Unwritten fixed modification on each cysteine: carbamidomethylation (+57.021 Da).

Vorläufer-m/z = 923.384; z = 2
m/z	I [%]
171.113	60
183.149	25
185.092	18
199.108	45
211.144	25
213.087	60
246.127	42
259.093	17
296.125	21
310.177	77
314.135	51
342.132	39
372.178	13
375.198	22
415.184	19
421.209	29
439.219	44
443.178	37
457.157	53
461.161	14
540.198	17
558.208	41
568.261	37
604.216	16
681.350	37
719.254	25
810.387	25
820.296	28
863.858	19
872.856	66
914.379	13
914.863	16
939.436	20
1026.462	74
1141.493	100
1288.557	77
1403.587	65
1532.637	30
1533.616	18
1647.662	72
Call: TPDEDFDSEELEEYK
ID confidence: 0.99
Other possibilities: n/a
Formula: C79H112N16O35; Explained intensity: 89%; Backbone bonds with an ion: 13 of 14; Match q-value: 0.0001; Order taken from the database: Y14-K15
Ion assignments: 171.11 a2 | 185.09 internal-PD-CO | 199.11 b2 | 213.09 internal-PD | 259.09 internal-EE | 296.13 b3-H2O | 310.18 y2 | 314.14 b3 | 342.13 internal-PDE | 372.18 internal-EEL | 415.18 a4 | 421.21 y3-H2O | 439.22 y3 | 443.18 b4 | 457.16 internal-PDED | 540.20 b5-H2O | 558.21 b5 | 568.26 y4 | 681.35 y5 | 719.25 internal-PDEDFD | 810.39 y6 | 820.30 b7 | 863.86 y14-H2O++ | 872.86 y14++ | 914.38 precursor-H2O++ | 914.86 precursor-NH3++ | 939.44 y7 | 1026.46 y8 | 1141.49 y9 | 1288.56 y10 | 1403.59 y11 | 1532.64 y12 | 1647.66 y13

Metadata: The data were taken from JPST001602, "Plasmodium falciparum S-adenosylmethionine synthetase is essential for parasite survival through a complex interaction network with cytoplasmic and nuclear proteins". Sample conditions: organism: Plasmodium falciparum; strain: NF54; extract: streptavidin pull-down of biotinylated proteins; method: nanoLC-MS/MS Orbitrap Exploris 480 DDA positive mode. Digestion enzyme: trypsin. Fragmentation = HCD.